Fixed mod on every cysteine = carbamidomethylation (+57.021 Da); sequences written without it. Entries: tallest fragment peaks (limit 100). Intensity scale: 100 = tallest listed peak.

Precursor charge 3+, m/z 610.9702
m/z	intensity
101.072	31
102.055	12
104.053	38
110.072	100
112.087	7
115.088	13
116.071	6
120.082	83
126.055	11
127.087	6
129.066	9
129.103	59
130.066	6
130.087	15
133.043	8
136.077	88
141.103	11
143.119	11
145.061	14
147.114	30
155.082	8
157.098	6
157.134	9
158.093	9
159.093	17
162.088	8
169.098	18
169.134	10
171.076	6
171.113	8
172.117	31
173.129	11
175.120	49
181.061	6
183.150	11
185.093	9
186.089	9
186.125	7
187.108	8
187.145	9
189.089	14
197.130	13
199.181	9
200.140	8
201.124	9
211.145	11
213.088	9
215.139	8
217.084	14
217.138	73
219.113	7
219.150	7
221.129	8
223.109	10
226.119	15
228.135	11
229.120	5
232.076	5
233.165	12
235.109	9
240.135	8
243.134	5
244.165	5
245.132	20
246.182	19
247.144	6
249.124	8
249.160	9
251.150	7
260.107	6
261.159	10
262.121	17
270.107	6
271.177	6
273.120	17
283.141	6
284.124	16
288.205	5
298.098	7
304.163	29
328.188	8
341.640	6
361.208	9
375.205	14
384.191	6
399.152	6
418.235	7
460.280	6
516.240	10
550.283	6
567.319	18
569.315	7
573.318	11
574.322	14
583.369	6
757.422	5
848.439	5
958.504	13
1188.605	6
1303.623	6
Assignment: MLDPADMVNSIKPDER
Estimated probability: 99%
Monoisotopic mass: 1829.8652 Da
Mass error: +12.9 ppm
Share of listed intensity explained: 19%
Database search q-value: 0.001
Residues whose order the peaks leave open: M1-L2, D3-A5, M7-V8, N9-S10, I11-K12, P13-D14
Fragment ions: E immonium at 102.055 | M immonium at 104.053 | R-NH3 immonium at 112.087 | y(1)-NH3 at 158.093 | y(1) at 175.120 | a(2) at 217.138 | b(2) at 245.132 | y(2) at 304.163 | y(4) at 516.240 | y(6) at 757.422 | y(8) at 958.504 | y(10) at 1188.605 | y(11) at 1303.623

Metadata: Species in the dataset: Rattus norvegicus and Clonorchis sinensis. Conditions of this sample: time: adult stage. For digestion, trypsin was used. Source instrument: LTQ Orbitrap Elite.